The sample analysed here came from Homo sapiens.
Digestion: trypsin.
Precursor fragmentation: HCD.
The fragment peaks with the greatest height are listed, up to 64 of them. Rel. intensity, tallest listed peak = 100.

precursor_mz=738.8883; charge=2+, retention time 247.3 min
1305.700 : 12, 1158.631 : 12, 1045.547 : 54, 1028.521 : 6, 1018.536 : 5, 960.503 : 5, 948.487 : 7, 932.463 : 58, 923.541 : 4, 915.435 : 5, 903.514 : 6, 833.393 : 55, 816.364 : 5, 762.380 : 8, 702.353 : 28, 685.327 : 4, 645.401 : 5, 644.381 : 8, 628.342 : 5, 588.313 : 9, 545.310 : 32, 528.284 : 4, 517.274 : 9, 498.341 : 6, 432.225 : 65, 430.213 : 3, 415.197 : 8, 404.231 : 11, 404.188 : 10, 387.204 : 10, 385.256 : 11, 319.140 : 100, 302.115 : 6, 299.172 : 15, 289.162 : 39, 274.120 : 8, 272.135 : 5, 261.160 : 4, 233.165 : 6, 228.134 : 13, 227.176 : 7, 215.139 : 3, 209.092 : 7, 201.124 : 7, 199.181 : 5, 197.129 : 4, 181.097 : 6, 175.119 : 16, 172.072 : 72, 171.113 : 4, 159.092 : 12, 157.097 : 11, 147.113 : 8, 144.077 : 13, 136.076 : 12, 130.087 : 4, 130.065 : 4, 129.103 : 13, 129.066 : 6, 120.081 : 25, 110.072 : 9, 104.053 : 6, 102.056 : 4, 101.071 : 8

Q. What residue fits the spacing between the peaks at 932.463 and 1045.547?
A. Delta = 113.084; match: leucine or isoleucine (L/I) (residue mass 113.084).

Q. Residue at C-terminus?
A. Arginine [R].

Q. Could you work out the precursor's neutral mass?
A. It comes to 1475.762 Da, via (m/z − 1.00728) × 2.

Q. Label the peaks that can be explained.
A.
175.119	y1+ +R
289.162	y2+ +N
404.188	y3+ +D
517.274	y4+ +L
588.313	y5+ +A
702.353	y6+ +N
833.393	y7+ +M
932.463	y8+ +V
1045.547	y9+ +L
1158.631	y10+ +I
1305.700	y11+ +F
172.072	b1+ +[Carbamyl]-Q
319.140	b2+ +F
432.225	b3+ +I
545.310	b4+ +L
644.381	b5+ +V
960.503	b8+ +MNA
272.135	y2-NH3+
685.327	y6-NH3+
816.364	y7-NH3+
915.435	y8-NH3+
1028.521	y9-NH3+
302.115	b2-NH3+
415.197	b3-NH3+
528.284	b4-NH3+
144.077	a1+
404.231	a3+
199.181	internal IL-CO
227.176	internal IL
233.165	internal FI-CO
261.160	internal FI
299.172	internal NAL
430.213	internal MNAL
101.071	immonium Q
104.053	immonium M
120.081	immonium F

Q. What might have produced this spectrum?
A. {"[Carbamyl]-QFILVMNALDNR": "99%"}

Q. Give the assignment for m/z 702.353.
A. m/z 702.353 is assigned as y6+, that is, the last 6 residues (NALDNR), charge 1+.

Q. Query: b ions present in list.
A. b1, b2, b3, b4, b5 and b8.

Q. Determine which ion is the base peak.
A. m/z 319.140 is assigned as b2+, that is, the first 2 residues (QF), charge 1+.

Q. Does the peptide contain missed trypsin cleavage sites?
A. It has none.